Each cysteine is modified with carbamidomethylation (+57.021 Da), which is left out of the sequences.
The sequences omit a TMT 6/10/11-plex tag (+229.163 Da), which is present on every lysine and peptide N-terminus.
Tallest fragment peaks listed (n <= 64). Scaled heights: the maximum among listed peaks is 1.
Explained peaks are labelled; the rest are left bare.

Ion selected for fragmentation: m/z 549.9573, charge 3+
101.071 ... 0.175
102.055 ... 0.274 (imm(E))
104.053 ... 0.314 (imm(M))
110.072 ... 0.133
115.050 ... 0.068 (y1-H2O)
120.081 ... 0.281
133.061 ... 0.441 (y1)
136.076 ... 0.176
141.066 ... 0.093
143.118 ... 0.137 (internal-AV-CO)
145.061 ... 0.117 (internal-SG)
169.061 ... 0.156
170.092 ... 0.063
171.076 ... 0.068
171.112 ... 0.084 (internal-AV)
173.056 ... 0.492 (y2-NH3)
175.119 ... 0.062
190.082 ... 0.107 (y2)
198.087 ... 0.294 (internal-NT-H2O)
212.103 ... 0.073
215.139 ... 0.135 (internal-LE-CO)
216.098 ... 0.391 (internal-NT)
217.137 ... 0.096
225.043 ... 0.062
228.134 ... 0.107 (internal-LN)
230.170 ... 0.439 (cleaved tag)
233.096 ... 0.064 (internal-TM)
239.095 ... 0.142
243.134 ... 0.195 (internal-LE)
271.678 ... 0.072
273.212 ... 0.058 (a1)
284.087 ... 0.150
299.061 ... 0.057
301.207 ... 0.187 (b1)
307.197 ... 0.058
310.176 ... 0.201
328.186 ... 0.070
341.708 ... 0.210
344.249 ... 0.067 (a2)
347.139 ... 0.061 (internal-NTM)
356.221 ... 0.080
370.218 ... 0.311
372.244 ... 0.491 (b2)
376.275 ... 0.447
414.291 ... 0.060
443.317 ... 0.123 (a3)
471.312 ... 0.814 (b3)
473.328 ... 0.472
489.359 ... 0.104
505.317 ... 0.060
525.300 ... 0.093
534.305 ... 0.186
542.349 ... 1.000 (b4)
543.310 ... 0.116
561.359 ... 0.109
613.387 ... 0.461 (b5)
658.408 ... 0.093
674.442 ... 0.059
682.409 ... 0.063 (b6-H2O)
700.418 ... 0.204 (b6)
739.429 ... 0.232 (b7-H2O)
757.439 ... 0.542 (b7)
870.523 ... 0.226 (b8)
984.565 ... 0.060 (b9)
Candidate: AAVAASGLNTMLEGN
Estimated confidence: near certain, 99%
Close rivals: none close
Mass error: +0.0 ppm
Matched intensity: 64%
Backbone bonds with an ion: 11 of 14
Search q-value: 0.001
Protein: Transforming growth factor-beta-induced protein ig-h3 (TGFBI, Q15582)
Location: 258-272
Peptide ends: one end was not made by the enzyme
Residues whose order the peaks leave open: T10-E13

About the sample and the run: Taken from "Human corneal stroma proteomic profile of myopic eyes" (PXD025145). The sample was sourced from Homo sapiens. Proteolytic enzyme: trypsin. Measured on Q Exactive (HCD).